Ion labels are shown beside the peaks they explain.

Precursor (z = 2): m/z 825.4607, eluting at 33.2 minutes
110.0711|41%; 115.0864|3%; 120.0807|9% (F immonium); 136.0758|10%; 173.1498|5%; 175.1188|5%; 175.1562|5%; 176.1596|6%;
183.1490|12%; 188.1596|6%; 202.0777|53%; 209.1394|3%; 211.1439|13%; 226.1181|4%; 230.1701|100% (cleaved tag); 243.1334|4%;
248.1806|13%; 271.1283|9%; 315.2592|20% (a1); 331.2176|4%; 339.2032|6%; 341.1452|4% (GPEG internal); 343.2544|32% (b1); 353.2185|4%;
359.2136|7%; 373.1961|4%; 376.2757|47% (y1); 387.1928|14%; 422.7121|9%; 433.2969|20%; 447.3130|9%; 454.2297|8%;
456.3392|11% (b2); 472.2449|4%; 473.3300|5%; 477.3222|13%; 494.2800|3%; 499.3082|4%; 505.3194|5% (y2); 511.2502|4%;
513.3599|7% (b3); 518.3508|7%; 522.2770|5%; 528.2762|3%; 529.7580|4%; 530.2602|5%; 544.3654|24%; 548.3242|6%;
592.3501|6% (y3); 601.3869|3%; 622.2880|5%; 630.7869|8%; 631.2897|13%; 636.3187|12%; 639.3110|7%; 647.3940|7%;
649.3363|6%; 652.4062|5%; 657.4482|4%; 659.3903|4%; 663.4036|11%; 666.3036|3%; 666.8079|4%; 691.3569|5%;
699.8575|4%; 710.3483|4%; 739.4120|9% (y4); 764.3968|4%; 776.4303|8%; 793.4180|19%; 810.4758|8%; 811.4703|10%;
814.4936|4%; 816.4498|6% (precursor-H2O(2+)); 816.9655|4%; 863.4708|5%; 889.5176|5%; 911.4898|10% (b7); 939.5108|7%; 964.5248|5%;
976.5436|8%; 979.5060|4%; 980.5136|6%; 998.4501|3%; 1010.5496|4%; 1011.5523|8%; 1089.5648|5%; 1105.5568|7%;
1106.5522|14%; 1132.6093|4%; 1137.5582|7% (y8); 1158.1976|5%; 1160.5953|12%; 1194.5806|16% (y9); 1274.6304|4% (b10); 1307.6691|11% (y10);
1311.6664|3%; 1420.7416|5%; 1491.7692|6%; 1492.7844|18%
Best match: [TMT6plex]-LIGPEGDFSEK[TMT6plex]
P(correct): 99%
Other candidates: none found
Mods: a TMT 6/10/11-plex tag on the N-terminus and a TMT 6/10/11-plex tag on K11 | Elemental formula: C69[13C]8H122N14[15N]2O23 | Theoretical neutral mass: 1648.9078 Da | Precursor mass error: -0.6 ppm | Cleavages seen: 7 of 10 | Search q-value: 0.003 | Specificity: one end was not made by the enzyme | Residues whose order the peaks leave open: P4-D7

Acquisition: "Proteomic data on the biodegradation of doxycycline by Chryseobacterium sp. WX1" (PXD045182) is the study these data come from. The specimen is from Chryseobacterium sp. P567. Sample details: strain: WX1; material: cells; time: 24 h; medium: doxycycline degradation medium. Peptides were generated by digestion with trypsin. Spectra were acquired by HCD fragmentation; the instrument was Orbitrap Exploris 480.